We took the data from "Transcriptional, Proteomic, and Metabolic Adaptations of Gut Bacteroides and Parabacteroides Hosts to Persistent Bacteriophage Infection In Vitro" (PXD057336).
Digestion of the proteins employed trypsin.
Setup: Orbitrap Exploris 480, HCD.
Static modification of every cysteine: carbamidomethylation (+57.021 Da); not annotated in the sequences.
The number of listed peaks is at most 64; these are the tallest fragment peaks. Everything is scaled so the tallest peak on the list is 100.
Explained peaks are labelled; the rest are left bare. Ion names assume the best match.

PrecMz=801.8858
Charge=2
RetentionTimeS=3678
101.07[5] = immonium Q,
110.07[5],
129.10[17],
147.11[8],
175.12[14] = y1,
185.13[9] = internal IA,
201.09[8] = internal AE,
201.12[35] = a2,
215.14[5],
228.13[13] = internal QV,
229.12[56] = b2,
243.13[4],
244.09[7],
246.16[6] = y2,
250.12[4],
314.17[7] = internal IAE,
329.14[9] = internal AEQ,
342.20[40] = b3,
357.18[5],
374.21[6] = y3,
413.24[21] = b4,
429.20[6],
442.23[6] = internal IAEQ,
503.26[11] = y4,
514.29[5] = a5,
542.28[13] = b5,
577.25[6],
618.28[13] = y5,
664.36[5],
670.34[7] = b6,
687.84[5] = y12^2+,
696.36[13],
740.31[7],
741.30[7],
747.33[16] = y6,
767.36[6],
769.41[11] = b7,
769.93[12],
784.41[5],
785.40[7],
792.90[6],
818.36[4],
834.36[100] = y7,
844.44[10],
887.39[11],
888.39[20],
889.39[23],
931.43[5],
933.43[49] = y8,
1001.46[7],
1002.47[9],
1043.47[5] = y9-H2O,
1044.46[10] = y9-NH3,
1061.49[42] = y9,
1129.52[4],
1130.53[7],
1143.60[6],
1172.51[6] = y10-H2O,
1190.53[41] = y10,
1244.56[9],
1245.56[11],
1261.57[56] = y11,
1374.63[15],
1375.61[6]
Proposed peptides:
  DIIAEQVSEDEQAR | 0.99
Modified residues: none
Precursor error: +2.3 ppm
Explained intensity: 69%
Cleavages seen: 12 of 13
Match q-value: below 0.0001
Measured neutral mass: 1601.757 Da
Order not shown by the fragments: D1-I2